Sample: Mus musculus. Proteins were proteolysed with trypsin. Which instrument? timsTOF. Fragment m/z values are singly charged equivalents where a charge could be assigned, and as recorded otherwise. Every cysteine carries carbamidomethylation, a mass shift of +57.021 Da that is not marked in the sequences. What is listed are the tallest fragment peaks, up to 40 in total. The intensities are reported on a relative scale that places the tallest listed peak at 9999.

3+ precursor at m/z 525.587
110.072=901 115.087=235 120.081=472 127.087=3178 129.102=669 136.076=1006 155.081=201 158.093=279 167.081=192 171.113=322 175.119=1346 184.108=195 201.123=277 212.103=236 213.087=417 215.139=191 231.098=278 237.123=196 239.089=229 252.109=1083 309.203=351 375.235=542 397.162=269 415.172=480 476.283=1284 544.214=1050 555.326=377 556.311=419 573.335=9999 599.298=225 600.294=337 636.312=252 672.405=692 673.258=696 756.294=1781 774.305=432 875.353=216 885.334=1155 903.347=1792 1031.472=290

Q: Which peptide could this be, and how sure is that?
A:
* HNYEETEVPTSLR - 99%

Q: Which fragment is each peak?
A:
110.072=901[H immonium] 115.087=235[unknown] 120.081=472[unknown] 127.087=3178[unknown] 129.102=669[unknown] 136.076=1006[Y immonium] 155.081=201[unknown] 158.093=279[y1-17] 167.081=192[unknown] 171.113=322[unknown] 175.119=1346[y1] 184.108=195[unknown] 201.123=277[internal SL] 212.103=236[unknown] 213.087=417[internal ET-18] 215.139=191[unknown] 231.098=278[internal ET] 237.123=196[unknown] 239.089=229[unknown] 252.109=1083[b2] 309.203=351[unknown] 375.235=542[y3] 397.162=269[b3-18] 415.172=480[b3] 476.283=1284[y4] 544.214=1050[b4] 555.326=377[y5-18] 556.311=419[y5-17] 573.335=9999[y5] 599.298=225[unknown] 600.294=337[unknown] 636.312=252[unknown] 672.405=692[y6] 673.258=696[b5] 756.294=1781[b6-18] 774.305=432[b6] 875.353=216[a7] 885.334=1155[b7-18] 903.347=1792[b7] 1031.472=290[unknown]

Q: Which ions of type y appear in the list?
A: y1, y3, y4, y5 and y6.

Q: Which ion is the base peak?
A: m/z 573.335 is y5: the last 5 residues (PTSLR), charge 1+.

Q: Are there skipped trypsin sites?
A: Missed sites: 0.